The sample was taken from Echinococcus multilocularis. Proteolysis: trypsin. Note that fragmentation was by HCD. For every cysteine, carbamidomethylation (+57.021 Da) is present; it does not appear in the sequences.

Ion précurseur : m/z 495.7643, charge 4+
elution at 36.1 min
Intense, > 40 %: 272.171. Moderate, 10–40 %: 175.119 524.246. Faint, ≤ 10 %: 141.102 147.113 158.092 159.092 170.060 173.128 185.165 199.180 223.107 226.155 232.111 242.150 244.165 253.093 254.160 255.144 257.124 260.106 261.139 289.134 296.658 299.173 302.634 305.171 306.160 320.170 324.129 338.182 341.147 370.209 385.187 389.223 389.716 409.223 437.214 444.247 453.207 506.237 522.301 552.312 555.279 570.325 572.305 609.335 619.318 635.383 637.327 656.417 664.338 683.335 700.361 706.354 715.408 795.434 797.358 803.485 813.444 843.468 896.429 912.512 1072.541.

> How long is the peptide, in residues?
Length: 17 residues.

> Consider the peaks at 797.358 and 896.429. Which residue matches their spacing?
The spacing comes out at 99.071. That corresponds to valine (V), residue mass 99.068.

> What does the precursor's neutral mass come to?
Neutral mass: 1979.028 Da; formula: (m/z − 1.00728) × 4.

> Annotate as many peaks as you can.
175.119 y1
272.171 y2
715.408 y6
843.468 y7
338.182 b3
453.207 b4
524.246 b5
637.327 b6
797.358 b7
896.429 b8
158.092 y1-NH3
254.160 y2-H2O
255.144 y2-NH3
299.173 y5-NH3²⁺
320.170 b3-H2O
506.237 b5-H2O
619.318 b6-H2O
173.128 a2
609.335 a6
232.111 int CV-CO
242.150 int LQ
253.093 int HD
257.124 int QQ
260.106 int CV
324.129 int HDA
370.209 int LQQ
437.214 int LHDA
444.247 int TVKD

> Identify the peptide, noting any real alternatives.
* SLHDALCVLQQTVKDPR	high